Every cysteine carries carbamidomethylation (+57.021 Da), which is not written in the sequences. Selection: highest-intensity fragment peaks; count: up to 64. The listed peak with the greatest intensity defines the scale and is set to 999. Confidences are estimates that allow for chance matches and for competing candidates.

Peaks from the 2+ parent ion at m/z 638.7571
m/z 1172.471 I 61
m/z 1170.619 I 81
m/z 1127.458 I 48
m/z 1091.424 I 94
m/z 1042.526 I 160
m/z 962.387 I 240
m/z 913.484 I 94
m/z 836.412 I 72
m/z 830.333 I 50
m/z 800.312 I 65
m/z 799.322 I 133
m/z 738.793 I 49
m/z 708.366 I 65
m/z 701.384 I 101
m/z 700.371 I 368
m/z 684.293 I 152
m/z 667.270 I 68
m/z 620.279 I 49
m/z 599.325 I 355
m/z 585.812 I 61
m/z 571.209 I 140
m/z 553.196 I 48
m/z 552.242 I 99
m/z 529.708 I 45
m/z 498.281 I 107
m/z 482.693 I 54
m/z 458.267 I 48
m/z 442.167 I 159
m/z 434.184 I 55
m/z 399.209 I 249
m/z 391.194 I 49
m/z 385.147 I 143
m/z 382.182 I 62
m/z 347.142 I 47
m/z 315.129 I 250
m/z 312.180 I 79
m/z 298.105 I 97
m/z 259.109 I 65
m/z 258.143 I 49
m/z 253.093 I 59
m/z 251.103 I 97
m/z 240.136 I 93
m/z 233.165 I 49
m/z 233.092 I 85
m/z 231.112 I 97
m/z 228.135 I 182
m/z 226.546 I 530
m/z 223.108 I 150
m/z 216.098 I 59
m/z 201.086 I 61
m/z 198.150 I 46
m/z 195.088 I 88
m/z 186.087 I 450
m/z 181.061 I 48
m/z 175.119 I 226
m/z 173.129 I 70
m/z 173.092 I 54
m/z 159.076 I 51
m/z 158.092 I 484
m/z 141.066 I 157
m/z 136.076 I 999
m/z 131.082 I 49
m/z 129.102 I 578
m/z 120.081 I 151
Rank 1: NAEYDLEGHDN (near certain, 99%)
Mods: none
Elemental formula: C52H73N15O23
Precursor mass error: -0.6 ppm
Matched intensity: 38%
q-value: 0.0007
Source protein: Large ribosomal subunit protein uL10 (rplJ, H9UF11)
Species: Fervidobacterium pennivorans
Peptide ends: one end was not made by the enzyme
Peaks accounted for:
ion	m/z
imm. Y	136.076
a2	158.092
b2	186.087
b3	315.129
y8	962.387
y4	442.167
y6	684.293
y3	385.147
y5	571.209
y7	799.322
b3-NH3	298.105
y9	1091.424
y6-NH3	667.270
y5-H2O	553.196

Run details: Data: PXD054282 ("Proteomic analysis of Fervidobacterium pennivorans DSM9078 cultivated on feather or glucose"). The sample was obtained from Fervidobacterium pennivorans DSM 9078. Protein digestion was performed with trypsin. Instrument = Orbitrap Exploris 480.